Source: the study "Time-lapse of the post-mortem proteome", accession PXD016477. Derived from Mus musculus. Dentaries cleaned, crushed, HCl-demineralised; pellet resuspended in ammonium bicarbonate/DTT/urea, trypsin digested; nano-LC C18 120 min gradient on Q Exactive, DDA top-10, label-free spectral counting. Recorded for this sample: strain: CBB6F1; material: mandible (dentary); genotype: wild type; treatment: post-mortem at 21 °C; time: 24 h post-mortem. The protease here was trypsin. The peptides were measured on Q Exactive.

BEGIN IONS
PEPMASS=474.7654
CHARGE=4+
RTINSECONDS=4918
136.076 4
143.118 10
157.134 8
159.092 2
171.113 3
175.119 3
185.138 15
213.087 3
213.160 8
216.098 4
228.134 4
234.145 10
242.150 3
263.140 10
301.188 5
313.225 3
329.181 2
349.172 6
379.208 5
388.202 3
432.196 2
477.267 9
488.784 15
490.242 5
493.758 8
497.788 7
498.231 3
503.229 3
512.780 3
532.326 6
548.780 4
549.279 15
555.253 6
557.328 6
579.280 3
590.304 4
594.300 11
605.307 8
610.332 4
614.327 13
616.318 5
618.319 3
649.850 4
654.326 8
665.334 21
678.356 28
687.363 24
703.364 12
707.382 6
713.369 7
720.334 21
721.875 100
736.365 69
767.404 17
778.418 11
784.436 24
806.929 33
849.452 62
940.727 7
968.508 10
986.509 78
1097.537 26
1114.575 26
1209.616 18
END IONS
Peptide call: IAVGISGAIQHLAGMKDSK
Assignment confidence: very strong, 99%
PTMs: none | Monoisotopic mass: 1895.0299 Da | Precursor error: +1.4 ppm | Matched intensity: 67% | Bond coverage: 14 of 18 | Peptide ends: one end was not made by the enzyme | Stretches of unproven order: I1-V3, G14-M15, S18-K19
Fragment assignments: 143.118 = int AV-CO | 157.134 = a2 | 171.113 = int AV | 216.098 = int SGA | 228.134 = int AVG | 234.145 = y2 | 242.150 = int IQ | 329.181 = int ISGA | 349.172 = y3 | 379.208 = int IQH | 388.202 = int AGMK | 477.267 = y4 | 493.758 = y9++ | 548.780 = y10-H2O++ | 549.279 = y10-NH3++ | 614.327 = y11++ | 649.850 = y12++ | 665.334 = y6 | 678.356 = y13++ | 713.369 = y14-NH3++ | 721.875 = y14++ | 736.365 = y7 | 778.418 = y15++ | 806.929 = y16++ | 849.452 = y8 | 968.508 = y9-H2O | 986.509 = y9 | 1097.537 = y10-NH3 | 1114.575 = y10